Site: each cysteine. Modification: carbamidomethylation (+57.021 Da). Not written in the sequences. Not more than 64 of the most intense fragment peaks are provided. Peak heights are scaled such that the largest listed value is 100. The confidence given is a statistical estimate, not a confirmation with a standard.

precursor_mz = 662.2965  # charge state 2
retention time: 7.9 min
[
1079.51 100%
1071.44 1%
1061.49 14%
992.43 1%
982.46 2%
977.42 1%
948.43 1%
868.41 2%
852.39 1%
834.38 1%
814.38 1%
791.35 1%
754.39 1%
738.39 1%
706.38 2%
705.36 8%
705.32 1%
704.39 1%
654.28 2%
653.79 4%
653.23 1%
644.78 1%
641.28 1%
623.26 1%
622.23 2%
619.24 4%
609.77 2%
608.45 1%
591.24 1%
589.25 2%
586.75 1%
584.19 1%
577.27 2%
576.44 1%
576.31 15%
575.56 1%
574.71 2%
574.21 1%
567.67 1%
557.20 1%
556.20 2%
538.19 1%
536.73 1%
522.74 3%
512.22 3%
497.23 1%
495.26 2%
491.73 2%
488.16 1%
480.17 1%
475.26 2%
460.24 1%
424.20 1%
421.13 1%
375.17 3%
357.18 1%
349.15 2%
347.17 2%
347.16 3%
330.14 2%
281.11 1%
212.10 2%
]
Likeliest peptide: DEPNYETTAQR, probability 0.99
Elemental formula: C54H82N16O23; Calculated mass: 1322.5739 Da; Error: +3.5 ppm; Intensity explained: 61%; Bonds covered: 6 of 10; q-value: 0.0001; From protein: Diphosphoinositol polyphosphate phosphohydrolase DDP1 (DDP1, Q99321); Species: Saccharomyces cerevisiae; Residues whose order the peaks leave open: D1-E2, T8-R11
Annotated peaks:
1079.51: y9
576.31: y5
705.36: y6
619.24: b5
375.17: internal PNY
982.46: y8
475.26: y4
868.41: y7
212.10: internal PN
491.73: y8 2+
591.24: a5

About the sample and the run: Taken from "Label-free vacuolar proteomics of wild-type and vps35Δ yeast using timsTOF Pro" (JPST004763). Sample source (organism): Saccharomyces cerevisiae. Conditions of this sample: strain: BY4741; material: isolated vacuoles; genotype: vps35 deletion; time: stationary phase. Digestion protease: trypsin. The mass spectrometer was timsTOF Pro.